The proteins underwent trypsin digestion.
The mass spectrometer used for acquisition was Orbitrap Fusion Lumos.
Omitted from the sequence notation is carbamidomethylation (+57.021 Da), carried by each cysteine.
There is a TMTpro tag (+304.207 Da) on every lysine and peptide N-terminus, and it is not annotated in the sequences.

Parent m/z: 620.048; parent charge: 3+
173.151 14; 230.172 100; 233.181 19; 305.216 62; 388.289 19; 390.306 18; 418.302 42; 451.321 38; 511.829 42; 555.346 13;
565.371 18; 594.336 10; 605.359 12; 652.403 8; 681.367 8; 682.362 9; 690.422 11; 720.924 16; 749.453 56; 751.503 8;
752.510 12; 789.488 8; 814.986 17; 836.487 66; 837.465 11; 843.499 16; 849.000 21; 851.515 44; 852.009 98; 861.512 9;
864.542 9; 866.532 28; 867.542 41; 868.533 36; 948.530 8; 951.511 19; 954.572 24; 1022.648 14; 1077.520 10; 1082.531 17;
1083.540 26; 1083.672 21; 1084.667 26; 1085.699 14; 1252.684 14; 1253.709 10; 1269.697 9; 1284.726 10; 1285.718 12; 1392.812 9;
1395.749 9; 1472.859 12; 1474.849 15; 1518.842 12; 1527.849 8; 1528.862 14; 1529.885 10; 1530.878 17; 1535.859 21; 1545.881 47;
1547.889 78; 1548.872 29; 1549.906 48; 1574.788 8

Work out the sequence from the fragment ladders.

Precursor: m/z 620.048; charge: 3+; neutral mass: 1857.122 Da.

y series from the C-terminal end, starting value H2O + H+ (19.018):
y1 451.321: +432.303 = K(+304.21)
y2 565.371: +114.050 = N
y3 652.403: +87.032 = S
y4 749.453: +97.050 = P
y5 836.487: +87.034 = S
y6 951.511: +115.024 = D
Intact peptide (MH+) less the final y ion: 906.62 = residues not identified by this step

Take a proton (1.007) as the start and read the b series from the N-terminus:
b1 418.302: +417.295 = L/I with the terminal +304.21
b 1022.648: +604.346 = residues not identified by this step

b 418.302 plus y 951.511 differs from the neutral mass plus two protons by 489.32 = possibly G + K(+304.21) (order not shown)

Combined: L<489.32>DSPSNK. These steps give only the mass of each gap. I and L are not distinguished.

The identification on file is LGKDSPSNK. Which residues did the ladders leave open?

- GK[TMTpro]: calculated 489.324, observed 489.32
Its calculated mass is 1857.114 Da, and the precursor gives 1857.122.

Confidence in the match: 99%
Annotated peaks: 305.22 (cleaved tag), 390.31 (a1), 418.30 (b1), 451.32 (y1), 511.83 (b4(2+)), 555.35 (b5(2+)), 565.37 (y2), 605.36 (internal GKD), 652.40 (y3), 720.92 (y8(2+)), 749.45 (y4), 836.49 (y5), 951.51 (y6), 1022.65 (b4)